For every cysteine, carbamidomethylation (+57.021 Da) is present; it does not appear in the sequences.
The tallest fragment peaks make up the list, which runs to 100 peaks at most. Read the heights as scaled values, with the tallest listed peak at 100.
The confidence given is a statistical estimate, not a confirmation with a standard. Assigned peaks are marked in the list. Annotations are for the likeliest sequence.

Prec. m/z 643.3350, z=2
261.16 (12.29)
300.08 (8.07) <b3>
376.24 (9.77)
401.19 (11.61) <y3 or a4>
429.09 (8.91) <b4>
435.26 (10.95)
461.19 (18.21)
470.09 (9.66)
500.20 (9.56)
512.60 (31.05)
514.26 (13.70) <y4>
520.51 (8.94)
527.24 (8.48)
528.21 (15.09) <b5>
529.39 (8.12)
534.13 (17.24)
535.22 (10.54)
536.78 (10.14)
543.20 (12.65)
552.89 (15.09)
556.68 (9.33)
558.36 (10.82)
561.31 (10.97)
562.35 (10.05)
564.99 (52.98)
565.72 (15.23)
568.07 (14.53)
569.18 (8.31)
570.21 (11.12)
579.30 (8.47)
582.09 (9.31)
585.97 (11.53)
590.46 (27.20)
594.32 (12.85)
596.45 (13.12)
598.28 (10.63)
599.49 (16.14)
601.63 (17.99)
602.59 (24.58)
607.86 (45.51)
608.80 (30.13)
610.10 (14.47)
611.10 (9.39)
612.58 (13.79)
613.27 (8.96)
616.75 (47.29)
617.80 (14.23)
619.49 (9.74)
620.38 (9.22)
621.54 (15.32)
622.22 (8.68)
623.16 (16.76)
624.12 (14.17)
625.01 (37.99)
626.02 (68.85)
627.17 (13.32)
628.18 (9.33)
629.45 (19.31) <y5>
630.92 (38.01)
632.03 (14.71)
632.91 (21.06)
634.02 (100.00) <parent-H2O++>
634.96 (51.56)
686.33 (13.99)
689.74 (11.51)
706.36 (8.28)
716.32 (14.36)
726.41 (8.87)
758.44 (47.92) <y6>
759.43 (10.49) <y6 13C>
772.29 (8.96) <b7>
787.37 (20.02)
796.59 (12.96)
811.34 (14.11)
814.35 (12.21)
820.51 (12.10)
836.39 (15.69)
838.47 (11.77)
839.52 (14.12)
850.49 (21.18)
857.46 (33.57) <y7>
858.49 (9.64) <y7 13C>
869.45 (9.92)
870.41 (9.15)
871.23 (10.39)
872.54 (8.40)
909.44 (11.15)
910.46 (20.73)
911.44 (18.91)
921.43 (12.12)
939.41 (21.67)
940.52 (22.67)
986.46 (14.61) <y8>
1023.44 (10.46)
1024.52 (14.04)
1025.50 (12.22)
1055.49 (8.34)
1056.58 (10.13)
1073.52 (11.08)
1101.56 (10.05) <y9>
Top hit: SPDEVEDIILR
Match probability: 99%
Alternative assignments: none close
Elemental formula: C55H92N14O21 | Intensity explained: 18% | Bonds covered: 6 of 10 | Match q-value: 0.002

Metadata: Protease used: trypsin. For these spectra the fragmentation method was CID. MS2 resolution: low (0.5 m/z tolerance).